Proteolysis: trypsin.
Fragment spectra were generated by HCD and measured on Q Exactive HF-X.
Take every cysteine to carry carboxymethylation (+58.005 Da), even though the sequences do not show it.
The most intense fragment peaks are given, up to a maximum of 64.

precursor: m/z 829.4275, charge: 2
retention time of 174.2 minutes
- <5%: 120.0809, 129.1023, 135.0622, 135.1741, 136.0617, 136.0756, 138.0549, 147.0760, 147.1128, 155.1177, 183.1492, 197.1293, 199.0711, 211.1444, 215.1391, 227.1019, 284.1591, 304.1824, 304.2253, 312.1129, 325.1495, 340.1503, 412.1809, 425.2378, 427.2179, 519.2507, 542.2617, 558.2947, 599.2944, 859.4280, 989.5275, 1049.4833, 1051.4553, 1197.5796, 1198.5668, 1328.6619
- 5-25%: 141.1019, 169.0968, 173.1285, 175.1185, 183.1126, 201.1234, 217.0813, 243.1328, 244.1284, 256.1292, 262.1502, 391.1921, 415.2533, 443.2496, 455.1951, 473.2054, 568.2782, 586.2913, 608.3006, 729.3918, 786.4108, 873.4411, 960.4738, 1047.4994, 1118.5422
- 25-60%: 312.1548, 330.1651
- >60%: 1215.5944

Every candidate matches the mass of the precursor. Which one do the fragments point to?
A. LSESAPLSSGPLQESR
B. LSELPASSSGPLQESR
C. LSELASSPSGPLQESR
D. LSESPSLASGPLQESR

Pick B, LSELPASSSGPLQESR. Per candidate, the matched b and y ions number 11 for A, 15 for B, 13 for C and 10 for D.

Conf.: 99%
Assignments: 1215.5944 y12; 312.1548 b3-H2O; 330.1651 b3; 1047.4994 y10; 183.1126 b2-H2O; 201.1234 b2; 960.4738 y9; 608.3006 y12++; 786.4108 y7; 873.4411 y8; 169.0968 int. PA; 1118.5422 y11; 262.1502 y2; 173.1285 a2; 443.2496 b4; 141.1019 int. PA-CO; 415.2533 a4; 729.3918 y6; 256.1292 int. PAS; 391.1921 y3; 175.1185 y1; 243.1328 int. EL; 217.0813 int. SE; 199.0711 int. SE-H2O; 519.2507 y4; 211.1444 int. LP; 215.1391 int. EL-CO; 1198.5668 y12-NH3; 425.2378 b4-H2O; 183.1492 int. LP-CO; 1197.5796 y12-H2O; 427.2179 int. SELP; 599.2944 y12-H2O++